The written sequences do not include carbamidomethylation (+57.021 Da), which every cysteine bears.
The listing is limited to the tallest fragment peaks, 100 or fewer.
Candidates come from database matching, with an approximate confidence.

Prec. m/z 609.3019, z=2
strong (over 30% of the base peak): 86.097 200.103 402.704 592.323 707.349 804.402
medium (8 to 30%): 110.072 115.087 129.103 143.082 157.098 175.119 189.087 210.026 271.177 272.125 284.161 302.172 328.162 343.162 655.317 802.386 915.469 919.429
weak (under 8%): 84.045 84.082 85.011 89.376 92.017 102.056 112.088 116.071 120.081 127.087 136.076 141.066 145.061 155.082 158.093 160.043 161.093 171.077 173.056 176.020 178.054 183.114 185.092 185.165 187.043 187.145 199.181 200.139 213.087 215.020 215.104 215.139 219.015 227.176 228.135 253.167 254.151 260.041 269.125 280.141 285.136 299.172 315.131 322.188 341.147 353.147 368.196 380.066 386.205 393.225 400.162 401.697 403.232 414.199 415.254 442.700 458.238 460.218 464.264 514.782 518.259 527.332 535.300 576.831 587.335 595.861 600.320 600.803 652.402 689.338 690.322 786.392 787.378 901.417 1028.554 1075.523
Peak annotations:
175.119 → y1 +R
322.188 → y2 +F
393.225 → y3 +A
464.264 → y4 +A
535.300 → y5 +A
592.323 → y6 +G
707.349 → y7 +D
804.402 → y8 +P
402.704 → y8++
919.429 → y9 +D
460.218 → y9++
1075.523 → y11 +GV
143.082 → b2 +AA
200.103 → b3 +G
299.172 → b4 +V
414.199 → b5 +D
158.093 → y1-NH3
689.338 → y7-H2O
690.322 → y7-NH3
786.392 → y8-H2O
787.378 → y8-NH3
901.417 → y9-H2O
115.087 → a2
271.177 → a4
386.205 → a5
129.103 → GV-CO internal
145.061 → DG-CO internal
157.098 → GV internal
173.056 → DG internal
185.092 → DP-CO internal
213.087 → DP internal
215.104 → VD internal
228.135 → AGV internal
272.125 → GVD internal
315.131 → DGAA internal
341.147 → PDGA internal
343.162 → AGVD internal
112.088 → Imm-R-NH3
120.081 → Imm-F
Leading candidate: AAGVDPDGAAAFR
Estimated confidence: very high, 99%
Lower-ranked matches: -
Modifications: none | Precursor mass error: +4.6 ppm | Intensity explained: 62% | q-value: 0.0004 | From protein: Uncharacterized protein (NITINOP_1704, A0A0S4KQN8) | Protein's organism: Candidatus Nitrospira | Neutral mass: 1216.589 Da

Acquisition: The material is from Candidatus Nitrospira inopinata. Digestion enzyme: trypsin. The fragmentation method was HCD, and the measurements were made on Q Exactive HF.